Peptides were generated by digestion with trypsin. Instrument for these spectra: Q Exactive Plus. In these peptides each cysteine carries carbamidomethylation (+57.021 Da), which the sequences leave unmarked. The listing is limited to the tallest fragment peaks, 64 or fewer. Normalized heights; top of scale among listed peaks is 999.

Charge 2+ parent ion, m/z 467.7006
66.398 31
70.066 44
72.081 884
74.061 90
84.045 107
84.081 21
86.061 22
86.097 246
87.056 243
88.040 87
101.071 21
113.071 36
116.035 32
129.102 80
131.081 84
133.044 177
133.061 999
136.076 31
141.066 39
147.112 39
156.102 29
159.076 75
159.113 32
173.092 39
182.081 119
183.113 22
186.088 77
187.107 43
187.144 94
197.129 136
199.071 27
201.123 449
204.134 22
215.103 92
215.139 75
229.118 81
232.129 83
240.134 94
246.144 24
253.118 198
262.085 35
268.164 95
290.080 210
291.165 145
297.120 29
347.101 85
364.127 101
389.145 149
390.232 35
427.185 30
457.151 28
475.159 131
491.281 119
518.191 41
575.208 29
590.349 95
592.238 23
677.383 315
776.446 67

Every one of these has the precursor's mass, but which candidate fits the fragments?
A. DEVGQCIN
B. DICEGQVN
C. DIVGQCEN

B (DICEGQVN). Looking at matched b and y ions, we get 2 for A, 6 for B and 2 for C.

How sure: 98%
Matched peaks: 133.061: y1, 232.129: y2, 229.118: b2, 389.145: b3, 518.191: b4, 575.208: b5, 116.035: y1-NH3, 215.103: y2-NH3, 88.040: a1, 201.123: a2, 186.088: GQ internal, 262.085: CE-CO internal, 290.080: CE internal, 347.101: CEG internal, 475.159: CEGQ internal, 72.081: imm V, 84.045: imm E-H2O, 86.097: imm L/I, 87.056: imm N, 101.071: imm Q, 133.044: imm C(cam)